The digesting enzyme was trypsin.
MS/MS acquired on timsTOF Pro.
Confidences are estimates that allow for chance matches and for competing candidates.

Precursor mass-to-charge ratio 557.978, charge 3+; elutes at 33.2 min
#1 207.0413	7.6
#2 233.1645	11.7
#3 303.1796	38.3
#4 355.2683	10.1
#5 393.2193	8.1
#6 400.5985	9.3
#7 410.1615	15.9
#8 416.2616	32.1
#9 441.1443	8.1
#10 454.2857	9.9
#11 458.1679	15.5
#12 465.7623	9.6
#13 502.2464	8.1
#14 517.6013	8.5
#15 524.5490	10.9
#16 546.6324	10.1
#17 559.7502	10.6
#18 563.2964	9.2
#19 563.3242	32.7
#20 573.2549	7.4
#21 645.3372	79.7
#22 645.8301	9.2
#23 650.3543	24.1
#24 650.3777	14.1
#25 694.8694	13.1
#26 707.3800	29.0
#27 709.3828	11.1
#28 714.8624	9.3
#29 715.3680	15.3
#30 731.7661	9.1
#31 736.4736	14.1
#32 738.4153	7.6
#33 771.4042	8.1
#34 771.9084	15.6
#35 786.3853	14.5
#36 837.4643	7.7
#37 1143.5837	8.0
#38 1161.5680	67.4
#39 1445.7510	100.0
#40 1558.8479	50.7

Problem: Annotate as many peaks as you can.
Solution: 303.1796 is y2 +QR, 416.2616 is y3 +L, 563.3242 is y4 +F, 650.3543 is y5 +S, 707.3800 is y6 +G, 1161.5680 is y11, 645.3372 is y12++ +K, 694.8694 is y13++ +V, 1445.7510 is y14 +G, 1558.8479 is y15 +L, 736.4736 is b8, 714.8624 is y14-NH3++, 771.4042 is y15-NH3++, 715.3680 is y14-NH3++ iso1

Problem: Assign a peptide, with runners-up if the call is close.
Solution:
  LLGVKPAGDNGSFLQR (prob. 0.99)

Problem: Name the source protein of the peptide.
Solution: Aminopeptidase (CCNA_02933, A0A0H3CBT6), residues 91 to 106.

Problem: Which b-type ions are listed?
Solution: b8.